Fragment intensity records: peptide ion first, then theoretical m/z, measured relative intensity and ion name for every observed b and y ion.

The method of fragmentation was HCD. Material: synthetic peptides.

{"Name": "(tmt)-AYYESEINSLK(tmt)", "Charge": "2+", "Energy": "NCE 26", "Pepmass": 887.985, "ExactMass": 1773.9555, "mz": [301.207,376.276,464.271,489.360,576.392,627.334,690.435,756.377,803.519,843.409,932.561,972.451,1019.593,1085.535,1148.636,1199.578,1286.610,1311.699,1399.694,1474.763], "intensity": [69,100,69,31,38,46,62,69,46,23,15,54,62,38,38,23,23,46,23,38], "assignment": ["b1","y1","b2","y2","y3","b3","y4","b4","y5","b5","y6","b6","y7","b7","y8","b8","b9","y9","b10","y10"]}

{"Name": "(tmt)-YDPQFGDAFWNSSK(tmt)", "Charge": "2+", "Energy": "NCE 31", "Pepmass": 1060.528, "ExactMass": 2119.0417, "mz": [376.276,393.234,463.308,508.260,550.340,664.383,733.372,806.901,850.462,880.440,937.462,997.530,1052.489,1068.568,1123.526,1183.594,1240.616,1270.594,1387.684,1456.673,1570.716,1612.796,1727.823], "intensity": [8,9,5,100,7,10,5,5,11,5,3,7,30,24,4,1,11,6,8,4,3,52,5], "assignment": ["y1","b1","y2","b2","y3","y4","b4","y12++","y5","b5","b6","y6","b7","y7","b8","y8","y9","b9","y10","b10","b11","y12","y13"]}

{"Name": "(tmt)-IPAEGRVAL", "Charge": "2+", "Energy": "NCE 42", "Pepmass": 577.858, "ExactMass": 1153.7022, "mz": [132.102,203.139,302.207,343.254,406.735,427.258,440.307,458.309,476.793,511.344,515.330,640.387,644.373,697.408,715.410,812.462], "intensity": [9,10,2,100,1,20,4,3,2,19,40,16,5,5,11,93], "assignment": ["y1","y2","y3","b1","y8++","b6++","b2","y4","b7++","b3","y5","b4","y6","b5","y7","y8"]}

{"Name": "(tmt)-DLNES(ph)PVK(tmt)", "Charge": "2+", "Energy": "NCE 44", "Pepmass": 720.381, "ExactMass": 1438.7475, "mz": [345.197,376.276,458.281,572.324,572.397,701.367], "intensity": [100,75,22,25,30,16], "assignment": ["b1","y1","b2","b3","y3","b4"]}

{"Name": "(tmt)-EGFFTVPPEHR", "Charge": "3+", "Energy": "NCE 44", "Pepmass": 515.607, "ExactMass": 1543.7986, "mz": [175.119,269.640,312.178,318.167,359.213,416.234,441.220,538.273,563.303,635.326,710.371,734.394,811.419,835.442,910.487], "intensity": [47,17,59,16,22,47,10,61,100,71,42,4,17,2,1], "assignment": ["y1","y4++","y2","y5++","b1","b2","y3","y4","b3","y5","b4","y6","b5","y7","b6"]}

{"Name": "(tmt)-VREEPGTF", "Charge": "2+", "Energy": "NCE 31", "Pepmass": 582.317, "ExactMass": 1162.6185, "mz": [166.086,267.134,372.216,420.742,421.208,449.253,499.777,614.382,743.425,835.394,897.499,998.547], "intensity": [28,20,100,12,29,17,44,9,36,5,16,12], "assignment": ["y1","y2","b4++","b5++","y4","b6++","b7++","b3","b4","y7","b6","b7"]}

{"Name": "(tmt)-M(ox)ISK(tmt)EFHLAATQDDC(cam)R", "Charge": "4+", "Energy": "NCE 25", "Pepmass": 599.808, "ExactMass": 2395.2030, "mz": [335.150,449.921,487.616,511.295,532.315,534.974,565.203,568.657,605.849,649.685,667.301,674.378,688.028,693.262,794.310,865.347,936.384,1049.468], "intensity": [62,100,75,100,50,62,12,25,38,12,25,62,75,25,38,75,75,12], "assignment": ["y2","b7+++","b8+++","b9+++","b5++","b10+++","y4","b11+++","b6++","b13+++","y11++","b7++","b14+++","y5","y6","y7","y8","y9"]}

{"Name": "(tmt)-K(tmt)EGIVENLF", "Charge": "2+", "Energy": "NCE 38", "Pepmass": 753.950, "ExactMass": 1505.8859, "mz": [166.086,279.170,443.792,493.326,557.847,587.428,614.869,671.411,716.471,773.492,886.576,985.645,1114.687,1228.730], "intensity": [7,7,76,53,90,8,100,7,4,8,11,6,5,4], "assignment": ["y1","y2","b4++","b5++","b6++","b1","b7++","b8++","b2","b3","b4","b5","b6","b7"]}

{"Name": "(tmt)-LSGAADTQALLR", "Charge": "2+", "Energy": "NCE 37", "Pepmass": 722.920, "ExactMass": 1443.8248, "mz": [175.119,288.203,343.254,401.287,430.286,472.324,558.345,600.383,629.382,701.430,744.409,816.457,845.457,887.495,958.532,973.515,1015.553,1044.552,1102.585,1157.636], "intensity": [50,7,40,5,16,5,22,5,19,100,75,7,14,8,6,19,19,30,58,12], "assignment": ["y1","y2","b1","y3","b2","y4","b4","y5","b5","y6","b6","y7","b7","y8","y9","b8","y10","b9","y11","b10"]}

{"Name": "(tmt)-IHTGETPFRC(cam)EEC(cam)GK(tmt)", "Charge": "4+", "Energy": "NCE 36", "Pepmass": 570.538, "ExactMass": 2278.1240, "mz": [240.660,291.184,297.168,319.695,343.254,376.276,384.216,433.297,434.740,471.227,480.313,581.361,584.276,593.328,638.382,657.810,706.337,722.370,756.860,767.425,779.388,821.382,843.909,849.893,851.413,868.473,900.416,1011.444], "intensity": [19,14,3,14,26,14,26,27,8,9,33,3,4,19,4,13,100,6,24,8,3,12,4,24,4,3,5,4], "assignment": ["b2++","b3++","y3++","b4++","b1","y1","b5++","y2","b6++","y9+++","b2","b3","y7++","y3","b4","y8++","y9++","y4","y10++","b5","b11++","y11++","b12++","y12++","y5","b6","y13++","y6"]}

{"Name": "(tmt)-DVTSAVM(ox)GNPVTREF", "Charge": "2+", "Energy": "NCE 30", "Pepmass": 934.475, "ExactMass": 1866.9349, "mz": [295.129,345.197,444.266,451.230,545.313,552.278,632.345,651.346,703.382,748.399,787.414,802.451,851.935,862.442,919.463,949.486,1006.508,1066.499,1120.551,1165.567,1236.604,1316.672,1323.636,1417.719,1424.684,1523.752], "intensity": [3,100,52,13,35,15,28,3,41,32,22,48,38,7,32,8,3,8,19,6,5,4,8,2,9,11], "assignment": ["y2","b1","b2","y3","b3","y4","b4","y5","b5","y6","b13++","b6","b14++","y7","y8","b7","b8","y9","b9","y10","y11","b11","y12","b12","y13","y14"]}

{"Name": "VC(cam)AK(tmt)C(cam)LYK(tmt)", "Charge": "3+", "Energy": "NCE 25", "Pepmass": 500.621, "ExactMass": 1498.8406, "mz": [260.106,331.143,344.704,376.276,406.731,424.720,481.262,539.339,562.793,585.359,620.878,652.423,688.401,700.893,812.454,848.432], "intensity": [20,5,25,35,5,12,26,100,3,30,82,23,8,15,24,2], "assignment": ["b2","b3","b4++","y1","y4++","b5++","b6++","y2","b7++","y5++","y6++","y3","b4","y7++","y4","b5"]}